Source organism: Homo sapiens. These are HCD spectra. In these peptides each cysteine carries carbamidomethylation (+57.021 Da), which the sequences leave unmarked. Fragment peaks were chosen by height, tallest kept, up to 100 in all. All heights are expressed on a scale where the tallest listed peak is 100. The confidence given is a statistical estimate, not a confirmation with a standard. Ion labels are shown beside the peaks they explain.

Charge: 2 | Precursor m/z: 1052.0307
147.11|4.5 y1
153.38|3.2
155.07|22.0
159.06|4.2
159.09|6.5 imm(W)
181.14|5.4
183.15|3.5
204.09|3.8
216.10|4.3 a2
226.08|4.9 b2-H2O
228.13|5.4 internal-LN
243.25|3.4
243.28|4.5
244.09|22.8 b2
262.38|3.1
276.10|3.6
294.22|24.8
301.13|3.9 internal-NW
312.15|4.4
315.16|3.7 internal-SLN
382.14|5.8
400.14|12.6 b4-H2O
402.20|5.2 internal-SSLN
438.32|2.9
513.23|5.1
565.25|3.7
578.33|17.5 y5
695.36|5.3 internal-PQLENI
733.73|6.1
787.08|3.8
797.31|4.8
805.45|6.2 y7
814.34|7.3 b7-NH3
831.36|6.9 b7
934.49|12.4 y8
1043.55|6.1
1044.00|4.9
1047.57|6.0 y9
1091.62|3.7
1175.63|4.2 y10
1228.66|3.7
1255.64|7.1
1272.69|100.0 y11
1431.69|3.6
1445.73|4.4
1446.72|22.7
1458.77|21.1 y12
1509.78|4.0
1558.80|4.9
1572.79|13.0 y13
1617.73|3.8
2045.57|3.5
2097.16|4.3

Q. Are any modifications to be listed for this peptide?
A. No modification to report.

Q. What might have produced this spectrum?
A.
1. NESSLNWPQLENIGNFIK	very high, 99%

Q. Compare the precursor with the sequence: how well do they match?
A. From the calculated m/z, 1052.0289, an error of +1.7 ppm follows.

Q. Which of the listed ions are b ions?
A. b2 and b7.

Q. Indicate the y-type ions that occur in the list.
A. y1, y5, y7, y8, y9, y10, y11, y12 and y13.

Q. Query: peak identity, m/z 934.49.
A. The peak at m/z 934.49 comes from y8, that is, the last 8 residues (ENIGNFIK), charge 1+.